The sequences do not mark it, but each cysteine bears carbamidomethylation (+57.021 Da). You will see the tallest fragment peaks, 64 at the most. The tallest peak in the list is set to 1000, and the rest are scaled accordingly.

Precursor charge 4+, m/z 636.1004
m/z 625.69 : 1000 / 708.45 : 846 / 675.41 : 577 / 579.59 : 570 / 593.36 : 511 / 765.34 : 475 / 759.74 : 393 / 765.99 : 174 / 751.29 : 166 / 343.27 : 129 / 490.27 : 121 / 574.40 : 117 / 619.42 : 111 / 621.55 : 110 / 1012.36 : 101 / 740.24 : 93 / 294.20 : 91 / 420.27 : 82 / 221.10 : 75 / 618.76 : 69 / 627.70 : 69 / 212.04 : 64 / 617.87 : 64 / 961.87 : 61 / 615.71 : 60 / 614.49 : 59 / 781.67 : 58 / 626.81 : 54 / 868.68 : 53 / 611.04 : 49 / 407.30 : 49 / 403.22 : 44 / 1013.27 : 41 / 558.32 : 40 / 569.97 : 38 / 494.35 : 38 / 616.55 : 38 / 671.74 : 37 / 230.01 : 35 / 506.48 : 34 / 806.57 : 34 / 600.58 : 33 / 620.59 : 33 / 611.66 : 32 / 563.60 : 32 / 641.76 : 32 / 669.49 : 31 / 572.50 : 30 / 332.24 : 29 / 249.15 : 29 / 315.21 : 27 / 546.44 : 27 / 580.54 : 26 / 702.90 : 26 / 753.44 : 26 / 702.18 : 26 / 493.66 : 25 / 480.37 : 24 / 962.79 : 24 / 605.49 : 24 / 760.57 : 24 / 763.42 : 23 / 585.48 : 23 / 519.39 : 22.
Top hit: (+43.01)-TFKVTADSGIHARPATVLVQTASK (35%)
Measured neutral mass: 2540.372 Da
Annotated peaks:
403.22  b3-NH3
420.27  b3
519.39  b4
579.59  y17+++
675.41  y20+++
708.45  y21+++
740.24  y14++
868.68  y17++
1012.36  y20++

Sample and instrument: Species sampled: Bacillus subtilis subsp. subtilis str. 168. Conditions of this sample: strain: 168 trp+; material: cells; extract: Lys-C digest; method: LTQ Orbitrap Elite, CID. Frag. method: CID. The fragment scans are low resolution (about ±0.5 m/z).